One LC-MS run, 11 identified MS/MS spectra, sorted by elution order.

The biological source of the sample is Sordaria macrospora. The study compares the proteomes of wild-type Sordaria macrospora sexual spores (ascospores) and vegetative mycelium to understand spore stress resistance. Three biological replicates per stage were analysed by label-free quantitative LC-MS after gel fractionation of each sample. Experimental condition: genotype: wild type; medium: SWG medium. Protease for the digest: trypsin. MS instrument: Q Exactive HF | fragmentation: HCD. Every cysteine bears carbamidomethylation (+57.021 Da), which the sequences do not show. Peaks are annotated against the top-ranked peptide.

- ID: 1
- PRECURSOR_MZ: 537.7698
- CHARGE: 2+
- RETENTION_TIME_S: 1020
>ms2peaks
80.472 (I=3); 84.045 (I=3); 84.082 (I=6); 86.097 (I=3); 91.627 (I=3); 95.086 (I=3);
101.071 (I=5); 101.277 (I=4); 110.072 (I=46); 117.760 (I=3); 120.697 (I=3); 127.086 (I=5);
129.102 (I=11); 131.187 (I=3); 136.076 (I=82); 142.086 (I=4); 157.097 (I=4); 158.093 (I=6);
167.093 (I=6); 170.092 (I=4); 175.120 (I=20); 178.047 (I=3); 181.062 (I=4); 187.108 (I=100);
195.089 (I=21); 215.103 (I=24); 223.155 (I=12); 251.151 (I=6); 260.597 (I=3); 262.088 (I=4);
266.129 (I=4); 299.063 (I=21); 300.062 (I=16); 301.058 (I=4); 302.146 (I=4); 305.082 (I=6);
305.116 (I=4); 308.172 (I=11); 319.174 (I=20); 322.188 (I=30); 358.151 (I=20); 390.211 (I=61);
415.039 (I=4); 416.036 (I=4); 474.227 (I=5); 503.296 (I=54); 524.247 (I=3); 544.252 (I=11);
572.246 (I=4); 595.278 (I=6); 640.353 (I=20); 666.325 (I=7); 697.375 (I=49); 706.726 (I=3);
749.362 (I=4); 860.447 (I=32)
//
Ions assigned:
- 175.12: y1
- 319.17: y3
- 390.21: y4
- 503.30: y5
- 640.35: y6
- 697.38: y7
- 860.45: y8
- 215.10: b2
- 572.25: b5
- 158.09: y1-NH3
- 302.15: y3-NH3
- 187.11: a2
- 544.25: a5
- 167.09: GH-CO internal
- 195.09: GH internal
- 223.16: HI-CO internal
- 251.15: HI internal
- 308.17: GHI internal
- 322.19: HIA internal
- 358.15: YGH internal
- 86.10: L/I immonium
- 110.07: H immonium
- 136.08: Y immonium
Peptide: DVYGHIAGSR 0.99
Formula: C46H71N15O15
Matched intensity: 79%
Bond coverage: 7 of 9

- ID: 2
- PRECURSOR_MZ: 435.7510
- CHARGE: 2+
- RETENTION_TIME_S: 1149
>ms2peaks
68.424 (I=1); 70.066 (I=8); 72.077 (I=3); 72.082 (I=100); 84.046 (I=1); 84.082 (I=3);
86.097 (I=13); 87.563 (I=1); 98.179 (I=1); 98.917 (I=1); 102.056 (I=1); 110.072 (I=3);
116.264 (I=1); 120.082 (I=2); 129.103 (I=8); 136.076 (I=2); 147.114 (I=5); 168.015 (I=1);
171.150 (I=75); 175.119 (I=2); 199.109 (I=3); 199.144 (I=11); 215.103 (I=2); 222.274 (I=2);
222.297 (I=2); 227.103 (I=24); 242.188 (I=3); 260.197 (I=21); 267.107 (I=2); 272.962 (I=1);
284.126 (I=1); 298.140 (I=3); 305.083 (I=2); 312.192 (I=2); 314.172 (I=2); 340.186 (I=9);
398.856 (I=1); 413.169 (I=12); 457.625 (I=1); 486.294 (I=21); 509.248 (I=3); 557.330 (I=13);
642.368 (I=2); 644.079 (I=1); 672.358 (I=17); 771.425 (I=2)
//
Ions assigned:
- 147.11: y1
- 260.20: y2
- 486.29: y4
- 557.33: y5
- 672.36: y6
- 771.43: y7
- 199.14: b2
- 314.17: b3
- 129.10: y1-H2O
- 242.19: y2-H2O
- 171.15: a2
- 199.11: PE-CO internal
- 215.10: VD internal
- 227.10: PE internal
- 284.13: DAP internal
- 298.14: APE internal
- 340.19: PEI internal
- 413.17: DAPE internal
- 70.07: P immonium
- 72.08: V immonium
- 84.05: E-H2O immonium
- 84.08: K-NH3 immonium
- 86.10: L/I immonium
- 102.06: E immonium
Peptide: VVDAPEIK 0.99
Formula: C39H67N9O13
Matched intensity: 90%
Bond coverage: 6 of 7

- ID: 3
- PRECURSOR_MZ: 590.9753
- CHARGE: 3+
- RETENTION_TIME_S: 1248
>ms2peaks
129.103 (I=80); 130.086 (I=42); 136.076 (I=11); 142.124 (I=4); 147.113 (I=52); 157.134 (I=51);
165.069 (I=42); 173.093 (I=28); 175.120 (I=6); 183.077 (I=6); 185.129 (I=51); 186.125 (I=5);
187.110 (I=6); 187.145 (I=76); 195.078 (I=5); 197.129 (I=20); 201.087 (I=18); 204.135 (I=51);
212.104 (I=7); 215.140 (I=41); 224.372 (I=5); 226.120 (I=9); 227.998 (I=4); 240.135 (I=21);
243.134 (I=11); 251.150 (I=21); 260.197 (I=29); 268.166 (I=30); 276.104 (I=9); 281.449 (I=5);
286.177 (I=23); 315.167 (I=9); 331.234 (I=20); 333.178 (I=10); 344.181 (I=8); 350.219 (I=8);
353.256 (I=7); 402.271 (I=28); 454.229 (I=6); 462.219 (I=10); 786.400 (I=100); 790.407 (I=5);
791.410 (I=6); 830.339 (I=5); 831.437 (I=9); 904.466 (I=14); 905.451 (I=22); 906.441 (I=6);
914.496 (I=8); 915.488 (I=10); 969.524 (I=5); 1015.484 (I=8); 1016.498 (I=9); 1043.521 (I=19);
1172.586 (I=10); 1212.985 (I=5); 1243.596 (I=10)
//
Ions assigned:
- 147.11: y1
- 204.14: y2
- 333.18: y3
- 462.22: y4
- 786.40: y7
- 914.50: y8
- 1172.59: y10
- 185.13: b2
- 286.18: b3
- 129.10: y1-H2O
- 130.09: y1-NH3
- 186.13: y2-H2O
- 187.11: y2-NH3
- 315.17: y3-H2O
- 268.17: b3-H2O
- 157.13: a2
- 173.09: AT internal
- 183.08: EA-H2O internal
- 187.15: TL-CO internal
- 197.13: TL-H2O internal
- 201.09: EA internal
- 215.14: TL internal
- 226.12: PQ internal
- 243.13: LE internal
- 344.18: TLE internal
- 454.23: PQVE internal
Peptide: LATLEAEEKPQVEEGK 0.99
Formula: C76H127N19O29
Matched intensity: 68%
Bond coverage: 9 of 15

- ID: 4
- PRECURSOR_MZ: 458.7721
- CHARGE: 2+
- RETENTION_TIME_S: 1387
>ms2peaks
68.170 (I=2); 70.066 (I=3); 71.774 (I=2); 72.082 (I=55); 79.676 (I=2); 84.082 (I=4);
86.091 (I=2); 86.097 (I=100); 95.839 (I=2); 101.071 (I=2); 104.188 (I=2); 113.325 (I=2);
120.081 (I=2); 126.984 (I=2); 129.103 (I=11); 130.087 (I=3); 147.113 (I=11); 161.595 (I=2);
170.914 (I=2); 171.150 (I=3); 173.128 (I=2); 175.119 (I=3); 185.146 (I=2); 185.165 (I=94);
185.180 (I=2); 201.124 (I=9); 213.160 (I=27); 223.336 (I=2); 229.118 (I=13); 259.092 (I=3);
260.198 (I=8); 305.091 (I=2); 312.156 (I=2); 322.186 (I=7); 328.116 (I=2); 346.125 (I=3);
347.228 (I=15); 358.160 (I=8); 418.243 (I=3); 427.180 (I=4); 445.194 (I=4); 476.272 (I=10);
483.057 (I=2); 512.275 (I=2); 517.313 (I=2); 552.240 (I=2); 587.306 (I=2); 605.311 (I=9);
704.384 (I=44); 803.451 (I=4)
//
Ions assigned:
- 147.11: y1
- 260.20: y2
- 347.23: y3
- 476.27: y4
- 605.31: y5
- 704.38: y6
- 803.45: y7
- 213.16: b2
- 129.10: y1-H2O
- 130.09: y1-NH3
- 587.31: y5-H2O
- 185.17: a2
- 173.13: SL-CO internal
- 201.12: SL internal
- 229.12: VE internal
- 259.09: EE internal
- 328.12: EES-H2O internal
- 346.13: EES internal
- 358.16: VEE internal
- 445.19: VEES internal
- 72.08: V immonium
- 84.08: K-NH3 immonium
- 86.10: L/I immonium
Peptide: LVVEESLK 0.99
Formula: C41H73N9O14
Matched intensity: 87%
Bond coverage: 7 of 7

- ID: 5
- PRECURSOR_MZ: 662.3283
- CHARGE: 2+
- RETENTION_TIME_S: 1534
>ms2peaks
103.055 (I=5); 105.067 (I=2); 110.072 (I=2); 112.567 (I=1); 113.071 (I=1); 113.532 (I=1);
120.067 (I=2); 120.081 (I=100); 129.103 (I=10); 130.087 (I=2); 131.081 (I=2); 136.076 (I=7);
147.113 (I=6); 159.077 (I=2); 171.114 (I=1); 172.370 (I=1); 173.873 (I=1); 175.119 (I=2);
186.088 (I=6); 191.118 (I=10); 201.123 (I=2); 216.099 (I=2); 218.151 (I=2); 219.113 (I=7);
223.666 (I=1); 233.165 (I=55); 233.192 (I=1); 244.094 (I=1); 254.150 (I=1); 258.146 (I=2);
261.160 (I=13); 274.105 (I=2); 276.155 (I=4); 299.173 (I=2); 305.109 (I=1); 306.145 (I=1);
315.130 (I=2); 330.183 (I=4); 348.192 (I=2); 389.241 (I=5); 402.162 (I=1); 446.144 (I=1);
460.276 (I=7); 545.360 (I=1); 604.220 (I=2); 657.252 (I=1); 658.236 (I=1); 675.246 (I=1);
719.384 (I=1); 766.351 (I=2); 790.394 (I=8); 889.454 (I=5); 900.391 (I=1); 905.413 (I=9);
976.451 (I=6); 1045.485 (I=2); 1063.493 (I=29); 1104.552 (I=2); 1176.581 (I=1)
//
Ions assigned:
- 147.11: y1
- 276.16: y2
- 389.24: y3
- 460.28: y4
- 790.39: y7
- 905.41: y8
- 976.45: y9
- 1063.49: y10
- 1176.58: y11
- 261.16: b2
- 348.19: b3
- 129.10: y1-H2O
- 130.09: y1-NH3
- 258.15: y2-H2O
- 1045.49: y10-H2O
- 330.18: b3-H2O
- 233.17: a2
- 131.08: SA-CO internal
- 159.08: SA internal
- 201.12: LS internal
- 216.10: NE-CO internal
- 244.09: NE internal
- 274.11: SAD internal
- 315.13: NEA internal
- 402.16: SNEA internal
- 120.08: F immonium
Peptide: FLSADSNEALEK 0.99
Formula: C57H90N14O22
Matched intensity: 78%
Bond coverage: 9 of 11

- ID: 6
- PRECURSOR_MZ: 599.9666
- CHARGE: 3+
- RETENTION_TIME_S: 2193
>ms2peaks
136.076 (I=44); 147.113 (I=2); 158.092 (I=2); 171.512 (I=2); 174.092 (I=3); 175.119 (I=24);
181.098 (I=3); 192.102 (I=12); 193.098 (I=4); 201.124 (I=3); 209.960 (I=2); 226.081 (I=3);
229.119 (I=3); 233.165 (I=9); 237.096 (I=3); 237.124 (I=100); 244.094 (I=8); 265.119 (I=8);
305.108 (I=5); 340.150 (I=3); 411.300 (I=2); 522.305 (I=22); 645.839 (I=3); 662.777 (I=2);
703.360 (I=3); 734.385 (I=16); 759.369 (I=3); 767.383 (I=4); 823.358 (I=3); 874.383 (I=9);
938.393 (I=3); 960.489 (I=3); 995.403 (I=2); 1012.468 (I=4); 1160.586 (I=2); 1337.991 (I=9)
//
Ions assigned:
- 175.12: y1
- 522.31: y4
- 734.39: y6
- 645.84: y11(2+)
- 703.36: y12(2+)
- 767.38: y13(2+)
- 265.12: b2
- 158.09: y1-NH3
- 960.49: y8-NH3
- 237.12: a2
- 201.12: DL-CO internal
- 229.12: DL internal
- 244.09: QD internal
- 136.08: Y immonium
Peptide: TYQDLAESRPDSFIR 0.90
Formula: C78H120N22O27
Matched intensity: 73%
Bond coverage: 6 of 14

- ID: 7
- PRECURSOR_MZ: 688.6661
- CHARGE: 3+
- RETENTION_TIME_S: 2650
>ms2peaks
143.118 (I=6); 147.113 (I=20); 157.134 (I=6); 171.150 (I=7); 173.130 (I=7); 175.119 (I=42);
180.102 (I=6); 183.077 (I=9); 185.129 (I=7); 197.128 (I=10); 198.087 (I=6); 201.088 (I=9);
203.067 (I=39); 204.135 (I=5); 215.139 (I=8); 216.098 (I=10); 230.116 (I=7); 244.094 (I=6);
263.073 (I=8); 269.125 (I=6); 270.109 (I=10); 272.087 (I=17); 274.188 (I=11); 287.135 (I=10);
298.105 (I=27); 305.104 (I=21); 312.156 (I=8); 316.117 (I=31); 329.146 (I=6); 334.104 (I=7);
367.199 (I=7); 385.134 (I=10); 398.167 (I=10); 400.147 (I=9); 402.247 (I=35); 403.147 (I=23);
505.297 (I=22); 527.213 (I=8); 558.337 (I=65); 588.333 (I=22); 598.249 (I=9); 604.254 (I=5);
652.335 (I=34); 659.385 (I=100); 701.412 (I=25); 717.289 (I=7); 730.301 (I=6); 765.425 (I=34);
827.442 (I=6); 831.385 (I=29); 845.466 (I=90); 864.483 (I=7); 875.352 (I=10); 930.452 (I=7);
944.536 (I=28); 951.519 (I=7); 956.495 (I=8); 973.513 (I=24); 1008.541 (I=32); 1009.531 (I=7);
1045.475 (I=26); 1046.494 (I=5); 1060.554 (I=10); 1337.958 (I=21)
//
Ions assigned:
- 147.11: y1
- 505.30: y5
- 652.34: y6
- 765.43: y7
- 864.48: y8
- 951.52: y9
- 1008.54: y10
- 730.30: b7
- 588.33: y6-CH4SO
- 944.54: y10-CH4SO
- 930.45: y17-H2O(2+)
- 270.11: b3-H2O
- 398.17: b4-H2O
- 527.21: b5-H2O
- 598.25: b6-H2O
- 875.35: b8-H2O
Peptide: EGTQEANYYGSVIM(ox)GSTIK 0.90
Formula: C88H138N22O33S
Matched intensity: 24%
Bond coverage: 8 of 18

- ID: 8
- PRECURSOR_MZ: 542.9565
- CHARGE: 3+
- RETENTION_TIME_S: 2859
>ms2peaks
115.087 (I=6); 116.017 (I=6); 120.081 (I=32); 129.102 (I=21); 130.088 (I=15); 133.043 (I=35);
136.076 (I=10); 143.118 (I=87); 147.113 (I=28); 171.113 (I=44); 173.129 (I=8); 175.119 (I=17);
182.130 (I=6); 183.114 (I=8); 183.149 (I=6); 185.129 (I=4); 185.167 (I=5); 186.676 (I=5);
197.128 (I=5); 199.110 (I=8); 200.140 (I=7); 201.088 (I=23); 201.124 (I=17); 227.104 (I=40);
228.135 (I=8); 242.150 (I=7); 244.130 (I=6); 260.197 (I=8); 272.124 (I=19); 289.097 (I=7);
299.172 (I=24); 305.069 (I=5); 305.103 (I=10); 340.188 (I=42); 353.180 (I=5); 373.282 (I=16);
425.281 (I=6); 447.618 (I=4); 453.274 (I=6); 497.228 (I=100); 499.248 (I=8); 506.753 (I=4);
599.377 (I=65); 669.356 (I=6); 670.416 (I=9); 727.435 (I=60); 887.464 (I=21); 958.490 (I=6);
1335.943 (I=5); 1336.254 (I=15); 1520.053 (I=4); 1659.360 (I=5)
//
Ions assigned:
- 147.11: y1
- 260.20: y2
- 373.28: y3
- 599.38: y5
- 670.42: y6
- 727.44: y7
- 887.46: y8
- 171.11: b2
- 299.17: b3
- 669.36: b7
- 129.10: y1-H2O
- 130.09: y1-NH3
- 143.12: a2
- 199.11: PE-CO internal
- 200.14: QV-CO internal
- 201.09: AE internal
- 227.10: PE internal
- 228.14: QV internal
- 242.15: LQ internal
- 272.12: AEA internal
- 289.10: ACG internal
- 340.19: PEL internal
- 453.27: PELL internal
- 133.04: C(cam) immonium
Peptide: GLQVAEAACGAPELLK 0.99
Formula: C70H119N19O23S
Matched intensity: 66%
Bond coverage: 10 of 15

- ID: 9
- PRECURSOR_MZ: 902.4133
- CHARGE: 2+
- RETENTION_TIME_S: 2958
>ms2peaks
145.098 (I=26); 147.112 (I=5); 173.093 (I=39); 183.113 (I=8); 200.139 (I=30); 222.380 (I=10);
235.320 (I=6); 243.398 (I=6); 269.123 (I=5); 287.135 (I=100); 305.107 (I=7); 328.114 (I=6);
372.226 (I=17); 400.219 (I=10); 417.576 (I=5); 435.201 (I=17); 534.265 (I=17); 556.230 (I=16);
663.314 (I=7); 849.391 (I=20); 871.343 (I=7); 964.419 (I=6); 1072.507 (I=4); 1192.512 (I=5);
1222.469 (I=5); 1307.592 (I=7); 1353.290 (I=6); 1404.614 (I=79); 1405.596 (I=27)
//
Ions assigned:
- 147.11: y1
- 435.20: y3
- 534.27: y4
- 663.31: y5
- 849.39: y6
- 964.42: y7
- 1192.51: y9
- 1404.61: y11
- 173.09: b2
- 287.14: b3
- 400.22: b4
- 269.12: b3-H2O
- 145.10: a2
- 372.23: a4
- 328.11: PDD internal
Peptide: TANIPDDIDWEVCQK 0.99
Formula: C77H118N20O28S
Matched intensity: 71%
Bond coverage: 10 of 14

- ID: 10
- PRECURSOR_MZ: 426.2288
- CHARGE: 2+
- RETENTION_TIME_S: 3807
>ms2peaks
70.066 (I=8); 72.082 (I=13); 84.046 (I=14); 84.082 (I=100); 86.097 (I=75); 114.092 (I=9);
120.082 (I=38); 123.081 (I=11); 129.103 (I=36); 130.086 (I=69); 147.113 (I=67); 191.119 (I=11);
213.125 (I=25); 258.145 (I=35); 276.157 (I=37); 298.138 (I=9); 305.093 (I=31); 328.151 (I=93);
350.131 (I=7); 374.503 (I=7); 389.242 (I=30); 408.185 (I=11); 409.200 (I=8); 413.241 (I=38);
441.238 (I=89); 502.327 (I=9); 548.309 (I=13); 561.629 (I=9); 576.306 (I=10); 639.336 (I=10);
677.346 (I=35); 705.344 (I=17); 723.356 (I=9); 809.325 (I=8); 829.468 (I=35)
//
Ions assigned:
- 147.11: y1
- 276.16: y2
- 389.24: y3
- 502.33: y4
- 350.13: b3
- 576.31: b5
- 705.34: b6
- 129.10: y1-H2O
- 130.09: y1-NH3
- 258.15: y2-H2O
- 548.31: a5
- 413.24: EGLL internal
- 84.05: E-H2O immonium
- 84.08: K-NH3 immonium
- 86.10: L/I immonium
Peptide: YEGLLEK 0.95
Formula: C39H62N8O13
Matched intensity: 54%
Bond coverage: 4 of 6

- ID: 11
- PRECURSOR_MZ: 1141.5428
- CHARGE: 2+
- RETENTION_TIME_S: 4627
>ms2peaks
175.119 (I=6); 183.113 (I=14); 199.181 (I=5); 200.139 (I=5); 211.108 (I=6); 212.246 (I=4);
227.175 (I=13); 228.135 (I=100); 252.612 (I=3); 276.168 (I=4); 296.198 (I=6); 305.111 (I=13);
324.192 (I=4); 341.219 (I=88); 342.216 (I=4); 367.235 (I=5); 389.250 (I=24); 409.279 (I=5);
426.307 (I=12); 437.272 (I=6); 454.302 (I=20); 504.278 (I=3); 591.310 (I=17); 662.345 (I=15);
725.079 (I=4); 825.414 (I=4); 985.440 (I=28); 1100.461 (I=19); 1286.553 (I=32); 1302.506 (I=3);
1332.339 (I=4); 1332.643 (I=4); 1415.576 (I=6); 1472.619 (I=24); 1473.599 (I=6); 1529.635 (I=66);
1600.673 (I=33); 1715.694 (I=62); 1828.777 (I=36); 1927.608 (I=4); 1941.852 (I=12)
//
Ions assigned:
- 175.12: y1
- 276.17: y2
- 389.25: y3
- 504.28: y4
- 591.31: y5
- 662.35: y6
- 825.41: y7
- 985.44: y8
- 1100.46: y9
- 1286.55: y10
- 1415.58: y11
- 1472.62: y12
- 1529.64: y13
- 1600.67: y14
- 1715.69: y15
- 1828.78: y16
- 1941.85: y17
- 228.14: b2
- 341.22: b3
- 454.30: b4
- 211.11: b2-NH3
- 324.19: b3-NH3
- 437.27: b4-NH3
- 200.14: a2
- 426.31: a4
- 199.18: LL-CO internal
- 227.18: LL internal
Peptide: LNLLLDAGGEWDCYASDITR 0.99
Formula: C99H152N26O34S
Matched intensity: 89%
Bond coverage: 18 of 19